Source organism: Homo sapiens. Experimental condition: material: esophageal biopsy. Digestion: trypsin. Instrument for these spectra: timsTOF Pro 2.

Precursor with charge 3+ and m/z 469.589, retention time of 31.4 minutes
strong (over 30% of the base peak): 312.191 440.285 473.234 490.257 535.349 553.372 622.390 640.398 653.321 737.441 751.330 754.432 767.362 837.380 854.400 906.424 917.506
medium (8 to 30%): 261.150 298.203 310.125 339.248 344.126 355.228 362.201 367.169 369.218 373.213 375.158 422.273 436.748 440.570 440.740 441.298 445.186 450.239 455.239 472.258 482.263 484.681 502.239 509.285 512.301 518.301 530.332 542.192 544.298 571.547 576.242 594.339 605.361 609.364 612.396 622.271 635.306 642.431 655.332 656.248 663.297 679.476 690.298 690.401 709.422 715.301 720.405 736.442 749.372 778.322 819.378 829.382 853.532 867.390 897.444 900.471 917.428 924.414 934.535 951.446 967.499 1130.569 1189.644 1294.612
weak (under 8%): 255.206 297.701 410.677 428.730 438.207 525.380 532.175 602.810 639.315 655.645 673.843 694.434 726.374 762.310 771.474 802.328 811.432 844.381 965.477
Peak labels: 261.150 is y2 | 312.191 is b6-NH3(2+) | 362.201 is y3 | 369.218 is b7-NH3(2+) | 422.273 is b4-H2O | 440.285 is b4 | 472.258 is y4-H2O | 473.234 is y4-NH3 | 490.257 is y4 | 512.301 is int(PLTLS) | 535.349 is b5-H2O | 553.372 is b5 | 622.390 is b6-H2O | 635.306 is y5-H2O | 640.398 is b6 | 653.321 is y5 | 736.442 is b7-H2O | 754.432 is b7 | 767.362 is y6 | 837.380 is y7-NH3 | 854.400 is y7 | 900.471 is b8-NH3 | 917.506 is b8
Putative peptide: KPLTLSNYQTNK
Estimated probability: 99%
Modified residues: none
Monoisotopic mass: 1405.7565 Da
Matched intensity: 49%
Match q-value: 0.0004
Taxon: Homo sapiens
Specificity: one end was not made by the enzyme